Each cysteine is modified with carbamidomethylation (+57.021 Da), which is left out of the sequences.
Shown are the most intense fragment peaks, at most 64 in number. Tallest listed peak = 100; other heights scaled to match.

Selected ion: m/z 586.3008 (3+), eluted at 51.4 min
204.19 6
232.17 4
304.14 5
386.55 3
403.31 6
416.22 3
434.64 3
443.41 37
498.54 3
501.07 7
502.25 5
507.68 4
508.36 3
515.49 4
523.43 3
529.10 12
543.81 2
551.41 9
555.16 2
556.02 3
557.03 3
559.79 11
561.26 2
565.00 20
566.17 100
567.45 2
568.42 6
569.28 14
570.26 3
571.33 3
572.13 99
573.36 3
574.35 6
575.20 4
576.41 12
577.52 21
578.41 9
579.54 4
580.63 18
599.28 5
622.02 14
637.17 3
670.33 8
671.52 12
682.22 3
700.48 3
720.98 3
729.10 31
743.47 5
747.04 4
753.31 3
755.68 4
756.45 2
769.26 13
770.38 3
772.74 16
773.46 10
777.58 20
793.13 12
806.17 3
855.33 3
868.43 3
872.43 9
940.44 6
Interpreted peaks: 204.19 = y2+ +GK | 443.41 = y7++ | 622.02 = y10++ +LED | 671.52 = y11++ +V | 729.10 = y12++ +D | 793.13 = y13++ +K | 529.10 = y13+++ | 416.22 = b3+ +[+43.0058]-EKD | 872.43 = b7+ | 777.58 = b12++ | 580.63 = parent-H2O+++
Top hit: [+43.0058]-EKDVLEDIPRWEGK
Estimated probability: 0.85
PTMs: carbamylation on the N-terminus
Chemical formula: C77H121N21O26
Monoisotopic mass: 1755.8792 Da
Error: +0.8 ppm
Bond coverage: 6 of 13
Source protein: Microtubule-associated protein 2 (Map2, P20357)
Position in protein: 292-305

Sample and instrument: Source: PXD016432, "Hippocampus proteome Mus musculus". Source species: Mus musculus. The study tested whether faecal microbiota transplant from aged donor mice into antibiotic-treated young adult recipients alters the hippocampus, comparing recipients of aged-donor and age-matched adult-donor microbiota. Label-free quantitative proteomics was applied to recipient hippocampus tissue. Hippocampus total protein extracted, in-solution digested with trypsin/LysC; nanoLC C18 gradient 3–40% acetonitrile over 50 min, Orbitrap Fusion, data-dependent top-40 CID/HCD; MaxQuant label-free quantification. The peptides result from digestion with trypsin. The peptide ions were fragmented by CID; the mass spectrometer was Orbitrap Fusion ETD. Fragments were measured at unit resolution, so match them within 0.5 m/z.